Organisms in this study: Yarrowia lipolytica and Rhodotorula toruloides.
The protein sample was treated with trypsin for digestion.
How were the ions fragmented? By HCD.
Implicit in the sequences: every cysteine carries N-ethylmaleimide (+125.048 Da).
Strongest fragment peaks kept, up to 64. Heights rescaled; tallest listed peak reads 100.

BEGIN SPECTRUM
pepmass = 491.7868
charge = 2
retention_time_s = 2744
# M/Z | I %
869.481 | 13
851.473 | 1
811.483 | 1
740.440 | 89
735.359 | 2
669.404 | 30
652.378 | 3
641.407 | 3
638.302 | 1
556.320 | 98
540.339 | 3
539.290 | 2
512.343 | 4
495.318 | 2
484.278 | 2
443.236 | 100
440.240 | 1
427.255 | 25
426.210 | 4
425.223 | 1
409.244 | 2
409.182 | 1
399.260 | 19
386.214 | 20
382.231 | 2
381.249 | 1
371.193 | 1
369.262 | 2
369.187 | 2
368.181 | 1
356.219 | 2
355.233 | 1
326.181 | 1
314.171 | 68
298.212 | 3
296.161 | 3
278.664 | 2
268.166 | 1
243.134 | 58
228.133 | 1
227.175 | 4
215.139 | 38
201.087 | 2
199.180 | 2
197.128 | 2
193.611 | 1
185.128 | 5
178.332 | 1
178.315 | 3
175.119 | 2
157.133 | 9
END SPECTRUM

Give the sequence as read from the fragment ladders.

The precursor ion at m/z 491.7868 carries charge 2+, so its neutral mass is 981.559 Da.

Beginning at water plus a proton (19.018), read the y ions from the C-terminus:
y1 175.119: +156.101 = R
y 386.214: +211.095 = tentatively N + P, order unknown
y 443.236: +57.022 = G
y 556.320: +113.084 = L/I
y 669.404: +113.084 = L/I
y 740.440: +71.036 = A
y 869.481: +129.041 = E
Intact peptide (MH+) less the final y ion: 113.09 = L/I

b ladder, starting at 1.007 for a proton, read from the N-terminus:
b2 243.134: +242.127 = tentatively E + L/I, or K + N, order unknown
b3 314.171: +71.037 = A
b4 427.255: +113.084 = L/I
b5 540.339: +113.084 = L/I

Together the steps give LEALLG<gap 211.095>R, with each open stretch written as its mass. L = Leu or Ile.

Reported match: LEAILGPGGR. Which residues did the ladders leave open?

PGG accounts for the 211.095 gap (calc. 211.096).
The whole peptide comes to 981.561 Da, against 981.559 measured.

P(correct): 99%
Peaks accounted for: 157.133 internal AI-CO | 175.119 y1 | 185.128 internal AI | 199.180 internal IL-CO | 201.087 internal EA | 215.139 a2 | 227.175 internal IL | 243.134 b2 | 268.166 internal LGP | 278.664 y6++ | 296.161 b3-H2O | 298.212 internal AIL | 314.171 b3 | 355.233 internal AILG | 369.187 y4-NH3 | 381.249 internal ILGP | 386.214 y4 | 399.260 a4 | 409.244 b4-H2O | 426.210 y5-NH3 | 427.255 b4 | 443.236 y5 | 512.343 a5 | 539.290 y6-NH3 | 540.339 b5 | 556.320 y6 | 652.378 y7-NH3 | 669.404 y7 | 740.440 y8 | 851.473 y9-H2O | 869.481 y9